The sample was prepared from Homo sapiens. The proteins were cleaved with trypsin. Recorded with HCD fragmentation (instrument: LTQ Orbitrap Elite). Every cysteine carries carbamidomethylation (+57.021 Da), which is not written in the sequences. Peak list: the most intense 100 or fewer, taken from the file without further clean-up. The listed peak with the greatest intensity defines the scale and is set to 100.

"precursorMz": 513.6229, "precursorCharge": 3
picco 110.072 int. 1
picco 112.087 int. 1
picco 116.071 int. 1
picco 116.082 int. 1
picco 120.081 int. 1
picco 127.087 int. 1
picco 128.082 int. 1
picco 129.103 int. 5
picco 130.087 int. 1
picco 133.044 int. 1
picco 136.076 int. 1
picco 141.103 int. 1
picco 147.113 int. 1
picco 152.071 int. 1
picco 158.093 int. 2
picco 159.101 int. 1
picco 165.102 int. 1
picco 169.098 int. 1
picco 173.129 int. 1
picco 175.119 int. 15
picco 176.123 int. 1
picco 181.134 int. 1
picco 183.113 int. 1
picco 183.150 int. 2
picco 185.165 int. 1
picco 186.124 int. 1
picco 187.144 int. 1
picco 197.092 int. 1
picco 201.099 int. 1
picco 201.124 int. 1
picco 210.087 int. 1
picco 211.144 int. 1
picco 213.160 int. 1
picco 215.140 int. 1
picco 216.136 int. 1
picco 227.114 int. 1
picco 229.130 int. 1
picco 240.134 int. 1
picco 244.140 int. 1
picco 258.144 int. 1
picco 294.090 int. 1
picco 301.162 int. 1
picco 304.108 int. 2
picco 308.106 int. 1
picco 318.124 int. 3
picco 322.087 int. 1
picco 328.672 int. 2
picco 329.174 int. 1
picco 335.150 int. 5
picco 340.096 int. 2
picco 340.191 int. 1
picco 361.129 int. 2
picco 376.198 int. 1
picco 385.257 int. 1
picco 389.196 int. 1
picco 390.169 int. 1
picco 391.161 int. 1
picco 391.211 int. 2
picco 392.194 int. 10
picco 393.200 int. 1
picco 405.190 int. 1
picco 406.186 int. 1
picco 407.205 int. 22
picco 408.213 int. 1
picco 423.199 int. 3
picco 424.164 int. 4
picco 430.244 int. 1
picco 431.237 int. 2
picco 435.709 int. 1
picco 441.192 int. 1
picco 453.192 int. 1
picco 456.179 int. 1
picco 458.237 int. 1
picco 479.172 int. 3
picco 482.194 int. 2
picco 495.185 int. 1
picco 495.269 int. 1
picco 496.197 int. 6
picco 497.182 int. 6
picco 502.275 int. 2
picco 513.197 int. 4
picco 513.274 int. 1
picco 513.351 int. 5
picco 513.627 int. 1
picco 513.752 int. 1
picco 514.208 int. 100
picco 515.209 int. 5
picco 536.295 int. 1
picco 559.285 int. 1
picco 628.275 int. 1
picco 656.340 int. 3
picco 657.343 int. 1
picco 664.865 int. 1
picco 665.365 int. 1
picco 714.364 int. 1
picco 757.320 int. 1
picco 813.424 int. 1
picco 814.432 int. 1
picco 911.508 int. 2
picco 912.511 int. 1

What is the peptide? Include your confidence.
PIEKSISKPEGTPR (prob. 0.98)

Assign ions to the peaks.
112.09 immonium R-NH3, 158.09 y(1)-NH3, 175.12 y(1), 176.12 y(1) M+1, 183.15 a(2), 211.14 b(2), 328.67 y(6)^2, 329.17 y(6)^2 M+1, 340.19 b(3), 430.24 y(4), 513.63 prec^3, 536.30 y(10)^2, 559.29 y(5), 656.34 y(6), 657.34 y(6) M+1, 664.87 y(12)^2, 665.37 y(12)^2 M+1

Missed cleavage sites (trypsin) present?
Yes, 1; the enzyme did not cut after K4.